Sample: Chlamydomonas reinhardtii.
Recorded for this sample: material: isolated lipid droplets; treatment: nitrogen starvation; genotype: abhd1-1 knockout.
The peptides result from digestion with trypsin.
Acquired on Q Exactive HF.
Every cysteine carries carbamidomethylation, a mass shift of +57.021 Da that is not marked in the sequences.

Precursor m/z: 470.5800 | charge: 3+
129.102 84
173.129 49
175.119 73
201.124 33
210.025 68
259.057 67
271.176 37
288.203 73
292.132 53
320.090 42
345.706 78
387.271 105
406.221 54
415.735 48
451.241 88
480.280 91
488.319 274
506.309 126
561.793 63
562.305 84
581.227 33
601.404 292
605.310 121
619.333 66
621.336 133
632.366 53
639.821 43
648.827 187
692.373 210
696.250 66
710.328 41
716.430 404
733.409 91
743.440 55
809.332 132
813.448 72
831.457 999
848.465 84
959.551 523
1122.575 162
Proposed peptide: LSSM(diox)KDDLTVLR
Probability: 90%
Molecular formula: C58H104N16O22S; Monoisotopic mass: 1408.7232 Da; Precursor error: -3.5 ppm; Share of listed intensity explained: 71%; Cleavages seen: 11 of 11; Source protein: Betaine lipid synthase (BTA1, Q6DN05)
Fragment annotation:
173.129: a2+
175.119: y1+
201.124: b2+
271.176: y2-NH3+
288.203: y2+
292.132: internal M(diox)K
387.271: y3+
480.280: y8++
488.319: y4+
561.793: y9++
601.404: y5+
605.310: y10++
639.821: y11-H2O++
648.827: y11++
716.430: y6+
809.332: b7+
813.448: y7-H2O+
831.457: y7+
959.551: y8+
1122.575: y9+